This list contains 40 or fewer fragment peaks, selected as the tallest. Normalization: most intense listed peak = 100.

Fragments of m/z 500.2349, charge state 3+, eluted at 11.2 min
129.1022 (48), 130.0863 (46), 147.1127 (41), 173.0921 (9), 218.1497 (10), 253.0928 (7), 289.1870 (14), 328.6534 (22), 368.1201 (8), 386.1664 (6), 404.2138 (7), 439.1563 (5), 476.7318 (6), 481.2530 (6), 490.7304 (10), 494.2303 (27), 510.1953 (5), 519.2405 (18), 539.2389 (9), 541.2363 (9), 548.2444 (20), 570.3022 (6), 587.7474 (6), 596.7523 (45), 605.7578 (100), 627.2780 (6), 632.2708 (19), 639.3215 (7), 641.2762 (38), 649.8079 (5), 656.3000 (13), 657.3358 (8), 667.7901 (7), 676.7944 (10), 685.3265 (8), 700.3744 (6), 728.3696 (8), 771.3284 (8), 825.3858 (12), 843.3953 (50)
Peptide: EAARAASADHDDAAK, 99%
PTMs: none
Molecular formula: C59H95N21O25
Error: +1.4 ppm
Explained intensity: 95%
Cleavages seen: 11 of 14
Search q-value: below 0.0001
Neutral mass: 1497.683 Da
Fragment annotation: 147.1127 -> y1+; 218.1497 -> y2+; 289.1870 -> y3+; 404.2138 -> y4+; 519.2405 -> y5+; 656.3000 -> y6+; 328.6534 -> y6++; 771.3284 -> y7+; 386.1664 -> y7++; 649.8079 -> y13++; 685.3265 -> y14++; 570.3022 -> b6+; 657.3358 -> b7+; 728.3696 -> b8+; 843.3953 -> b9+; 490.7304 -> b10++; 548.2444 -> b11++; 605.7578 -> b12++; 641.2762 -> b13++; 676.7944 -> b14++; 129.1022 -> y1-H2O+; 130.0863 -> y1-NH3+; 481.2530 -> b5-H2O+; 639.3215 -> b7-H2O+; 825.3858 -> b9-H2O+; 539.2389 -> b11-H2O++; 596.7523 -> b12-H2O++; 632.2708 -> b13-H2O++; 667.7901 -> b14-H2O++; 173.0921 -> a2+; 700.3744 -> a8+; 494.2303 -> p-H2O+++; 253.0928 -> internal DH; 368.1201 -> internal DHD; 439.1563 -> internal ADHD

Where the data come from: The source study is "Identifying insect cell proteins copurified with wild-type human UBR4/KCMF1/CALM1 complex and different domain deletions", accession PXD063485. The analysed material came from Trichoplusia ni. Sample conditions: strain: High Five cells; material: purified recombinant human UBR4/KCMF1/CALM1 complex with copurified insect proteins; extract: HisTrap affinity and size-exclusion purification. The protein sample was treated with trypsin for digestion. The peptide ions were fragmented by HCD; the mass spectrometer was Orbitrap Exploris 480.